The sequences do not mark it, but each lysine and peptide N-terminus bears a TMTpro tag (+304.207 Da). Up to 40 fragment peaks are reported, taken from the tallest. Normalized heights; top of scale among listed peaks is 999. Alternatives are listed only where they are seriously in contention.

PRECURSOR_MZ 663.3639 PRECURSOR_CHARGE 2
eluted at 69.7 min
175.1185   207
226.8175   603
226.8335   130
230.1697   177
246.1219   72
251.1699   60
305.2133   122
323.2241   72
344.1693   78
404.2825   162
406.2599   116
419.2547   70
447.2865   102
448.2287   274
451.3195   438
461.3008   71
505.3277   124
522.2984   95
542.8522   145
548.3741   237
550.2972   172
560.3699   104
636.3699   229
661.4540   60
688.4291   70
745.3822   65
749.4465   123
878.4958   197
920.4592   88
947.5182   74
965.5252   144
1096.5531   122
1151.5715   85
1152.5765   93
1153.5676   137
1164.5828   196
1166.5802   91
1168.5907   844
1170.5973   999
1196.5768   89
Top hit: TVMLESWR (prob. 99%)
Modifications: only the fixed ones
Chemical formula: C53[13C]7H97N13[15N]2O16S
Monoisotopic mass: 1324.7134 Da
Precursor error: -0.1 ppm
Share of listed intensity explained: 24%
Cleavages seen: 7 of 7
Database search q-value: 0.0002
Labelled peaks: 175.1185 is y1+, 448.2287 is y3+, 920.4592 is y7+, 406.2599 is b1+, 505.3277 is b2+, 636.3699 is b3+, 749.4465 is b4+, 878.4958 is b5+, 965.5252 is b6+, 344.1693 is y2-NH3+, 947.5182 is b6-H2O+, 305.2133 is whole tag

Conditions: Proteins were digested with trypsin. Analysis was carried out on Orbitrap Fusion Lumos.